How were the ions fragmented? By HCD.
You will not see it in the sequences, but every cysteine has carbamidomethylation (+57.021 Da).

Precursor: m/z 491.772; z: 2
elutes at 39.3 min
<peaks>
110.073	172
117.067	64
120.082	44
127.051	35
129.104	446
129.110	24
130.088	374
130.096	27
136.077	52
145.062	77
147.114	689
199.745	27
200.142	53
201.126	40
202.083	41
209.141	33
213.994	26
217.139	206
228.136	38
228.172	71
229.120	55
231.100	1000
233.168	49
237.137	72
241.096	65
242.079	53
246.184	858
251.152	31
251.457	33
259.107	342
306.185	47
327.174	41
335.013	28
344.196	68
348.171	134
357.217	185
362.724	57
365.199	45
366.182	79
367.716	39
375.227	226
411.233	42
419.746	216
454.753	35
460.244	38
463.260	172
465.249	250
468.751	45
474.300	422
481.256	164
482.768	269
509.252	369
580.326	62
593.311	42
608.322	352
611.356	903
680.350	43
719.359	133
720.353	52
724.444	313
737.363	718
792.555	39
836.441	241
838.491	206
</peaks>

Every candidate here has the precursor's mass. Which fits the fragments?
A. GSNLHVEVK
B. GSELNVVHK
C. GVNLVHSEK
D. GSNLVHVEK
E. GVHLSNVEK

Answer: A (GSNLHVEVK).

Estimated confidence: 99%
What each peak is: 147.114: y1, 246.184: y2, 375.227: y3, 474.300: y4, 611.356: y5, 306.185: y5++, 724.444: y6, 362.724: y6++, 838.491: y7, 419.746: y7++, 463.260: y8++, 145.062: b2, 259.107: b3, 509.252: b5, 608.322: b6, 737.363: b7, 836.441: b8, 129.104: y1-H2O, 130.088: y1-NH3, 228.172: y2-H2O, 357.217: y3-H2O, 411.233: y7-NH3++, 454.753: y8-NH3++, 127.051: b2-H2O, 241.096: b3-H2O, 242.079: b3-NH3, 719.359: b7-H2O, 117.067: a2, 481.256: a5, 580.326: a6, 482.768: precursor-H2O++, 200.142: internal-NL-CO, 201.126: internal-VE-CO, 202.083: internal-SN, 209.141: internal-HV-CO, 228.136: internal-NL, 229.120: internal-VE, 237.137: internal-HV, 251.152: internal-LH, 348.171: internal-HVE-H2O, 365.199: internal-NLH, 366.182: internal-HVE, 465.249: internal-HVEV, 110.073: immonium H